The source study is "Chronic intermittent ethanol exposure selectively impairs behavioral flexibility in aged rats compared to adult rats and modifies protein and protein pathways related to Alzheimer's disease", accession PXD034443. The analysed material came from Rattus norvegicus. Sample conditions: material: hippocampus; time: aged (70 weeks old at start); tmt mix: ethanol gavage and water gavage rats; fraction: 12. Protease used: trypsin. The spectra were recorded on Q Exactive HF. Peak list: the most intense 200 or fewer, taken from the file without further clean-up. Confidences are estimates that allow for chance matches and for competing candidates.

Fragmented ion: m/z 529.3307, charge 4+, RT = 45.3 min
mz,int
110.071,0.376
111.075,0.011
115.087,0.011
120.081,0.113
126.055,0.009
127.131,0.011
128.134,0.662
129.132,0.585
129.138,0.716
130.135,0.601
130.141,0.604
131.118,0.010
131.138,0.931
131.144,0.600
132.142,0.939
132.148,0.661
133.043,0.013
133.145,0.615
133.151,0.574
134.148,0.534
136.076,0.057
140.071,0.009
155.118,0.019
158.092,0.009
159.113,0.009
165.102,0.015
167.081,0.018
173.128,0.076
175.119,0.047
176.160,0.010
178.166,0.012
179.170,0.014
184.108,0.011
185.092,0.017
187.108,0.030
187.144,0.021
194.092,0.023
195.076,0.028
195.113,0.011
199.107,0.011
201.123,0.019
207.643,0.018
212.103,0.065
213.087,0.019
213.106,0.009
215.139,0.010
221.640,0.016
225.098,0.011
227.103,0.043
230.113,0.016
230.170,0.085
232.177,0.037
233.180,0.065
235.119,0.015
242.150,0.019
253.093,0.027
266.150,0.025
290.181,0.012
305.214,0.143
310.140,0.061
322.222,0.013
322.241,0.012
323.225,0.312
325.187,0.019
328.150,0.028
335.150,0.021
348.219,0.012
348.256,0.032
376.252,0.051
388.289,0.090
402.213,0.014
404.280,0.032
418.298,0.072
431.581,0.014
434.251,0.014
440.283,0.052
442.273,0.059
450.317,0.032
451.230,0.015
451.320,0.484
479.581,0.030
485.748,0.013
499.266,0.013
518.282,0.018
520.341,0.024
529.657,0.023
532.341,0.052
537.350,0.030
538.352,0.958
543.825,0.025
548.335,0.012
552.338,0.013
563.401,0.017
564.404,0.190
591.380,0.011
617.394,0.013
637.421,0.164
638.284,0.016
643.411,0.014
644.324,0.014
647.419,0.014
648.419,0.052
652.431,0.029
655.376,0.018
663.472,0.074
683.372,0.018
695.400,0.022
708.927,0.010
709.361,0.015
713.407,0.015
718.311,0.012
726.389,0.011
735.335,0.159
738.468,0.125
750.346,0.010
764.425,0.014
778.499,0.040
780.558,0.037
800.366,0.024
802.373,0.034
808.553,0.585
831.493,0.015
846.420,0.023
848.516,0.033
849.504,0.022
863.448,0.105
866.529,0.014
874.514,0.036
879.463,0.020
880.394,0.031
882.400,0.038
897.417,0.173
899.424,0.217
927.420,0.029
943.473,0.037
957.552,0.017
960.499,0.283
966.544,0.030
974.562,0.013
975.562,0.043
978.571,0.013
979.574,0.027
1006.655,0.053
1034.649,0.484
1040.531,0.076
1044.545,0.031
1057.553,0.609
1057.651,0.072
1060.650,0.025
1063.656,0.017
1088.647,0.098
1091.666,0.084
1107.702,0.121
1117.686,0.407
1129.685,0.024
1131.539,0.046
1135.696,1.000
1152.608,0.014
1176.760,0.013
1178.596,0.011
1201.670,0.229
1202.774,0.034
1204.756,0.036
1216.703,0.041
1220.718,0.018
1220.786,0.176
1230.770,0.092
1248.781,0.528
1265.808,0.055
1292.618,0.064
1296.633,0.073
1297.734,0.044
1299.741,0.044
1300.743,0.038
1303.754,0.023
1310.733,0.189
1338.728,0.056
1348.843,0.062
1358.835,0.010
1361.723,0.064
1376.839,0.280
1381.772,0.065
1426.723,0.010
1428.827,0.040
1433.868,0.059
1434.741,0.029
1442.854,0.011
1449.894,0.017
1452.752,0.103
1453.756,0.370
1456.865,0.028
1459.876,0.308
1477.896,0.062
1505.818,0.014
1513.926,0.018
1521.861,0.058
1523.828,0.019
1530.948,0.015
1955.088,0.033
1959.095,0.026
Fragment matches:
- 451.320: y1
- 538.352: y2
- 637.421: y3
- 738.468: y4
- 866.529: y5
- 376.252: b1
- 808.553: b2
- 1034.649: b4
- 1135.696: b5
- 1248.781: b6
- 1376.839: b7
- 1477.896: b8
- 520.341: y2-H2O
- 848.516: y5-H2O
- 849.504: y5-NH3
- 1117.686: b5-H2O
- 1230.770: b6-H2O
- 1358.835: b7-H2O
- 1459.876: b8-H2O
- 348.256: a1
- 780.558: a2
- 1006.655: a4
- 1107.702: a5
- 1220.786: a6
- 1348.843: a7
- 1449.894: a8
- 1057.651: precursor^2
- 159.113: int. VS-CO
- 173.128: int. TV-CO
- 187.108: int. VS
- 187.144: int. TL-CO
- 199.107: int. PE-CO
- 201.123: int. TV
- 212.103: int. QT-H2O
- 215.139: int. TL
- 227.103: int. PE
- 230.113: int. QT
- 242.150: int. LQ
- 310.140: int. PET-H2O
- 328.150: int. PET
- 305.214: tag ion
- 127.131: reporter
- 128.134: reporter
- 129.132: reporter
- 129.138: reporter
- 130.135: reporter
- 130.141: reporter
- 131.138: reporter
- 131.144: reporter
- 132.142: reporter
- 132.148: reporter
- 133.145: reporter
- 133.151: reporter
- 134.148: reporter
- 213.106: int. QT-H2O isotope
Sequence: [TMTpro]-AK[TMTpro]PETLQTVSK[TMTpro] [99%]
Theoretical neutral mass: 2113.2928 Da; Share of listed intensity explained: 67%; Backbone bonds with an ion: 9 of 10; Source protein: Endosomal transmembrane epsin interactor 2 (Entrep2, A0ABK0LRU4); Protein's organism: Rattus norvegicus